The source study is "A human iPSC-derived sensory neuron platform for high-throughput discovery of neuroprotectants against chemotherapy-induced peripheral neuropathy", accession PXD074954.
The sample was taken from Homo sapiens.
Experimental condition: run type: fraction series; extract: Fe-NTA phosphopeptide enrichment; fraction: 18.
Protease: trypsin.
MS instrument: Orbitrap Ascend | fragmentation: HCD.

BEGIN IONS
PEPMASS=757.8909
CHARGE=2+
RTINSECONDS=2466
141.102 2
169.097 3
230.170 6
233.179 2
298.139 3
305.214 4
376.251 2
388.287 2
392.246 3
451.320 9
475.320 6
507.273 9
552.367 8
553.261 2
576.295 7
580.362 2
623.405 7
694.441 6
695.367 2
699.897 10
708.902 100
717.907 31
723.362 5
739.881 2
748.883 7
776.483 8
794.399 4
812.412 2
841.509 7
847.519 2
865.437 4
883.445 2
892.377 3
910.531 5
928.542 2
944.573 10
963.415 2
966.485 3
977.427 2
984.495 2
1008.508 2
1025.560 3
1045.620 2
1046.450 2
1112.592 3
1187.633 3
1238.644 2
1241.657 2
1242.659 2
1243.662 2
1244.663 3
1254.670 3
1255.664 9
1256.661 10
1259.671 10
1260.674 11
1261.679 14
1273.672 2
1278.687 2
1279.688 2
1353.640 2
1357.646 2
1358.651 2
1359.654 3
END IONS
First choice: (+304.21)-SDS(+79.97)FAATK(+304.21), probability 0.99
Modifications: a TMTpro tag on the N-terminus, phosphorylation on S3 and a TMTpro tag on K8
Formula: C51[13C]14H106N11[15N]4O23P
Calculated mass: 1513.7675 Da
Backbone bonds with an ion: 7 of 7
Protein match: Protein Shroom2 (SHROOM2, Q13796)
Measured neutral mass: 1513.767 Da
Stretches of unproven order: none
Peak labels: 305.214 intact tag, 392.246 b(1), 451.320 y(1), 507.273 b(2), 552.367 y(2), 553.261 y(7)-H2O++, 576.295 b(3)-H3PO4, 623.405 y(3), 694.441 y(4), 708.902 parent-H3PO4++, 723.362 b(4)-H3PO4, 748.883 parent-H2O++, 794.399 b(5)-H3PO4, 841.509 y(5), 865.437 b(6)-H3PO4, 892.377 b(5), 910.531 y(6)-H3PO4, 963.415 b(6), 966.485 b(7)-H3PO4, 1008.508 y(6), 1025.560 y(7)-H3PO4, 1046.450 b(7)-H2O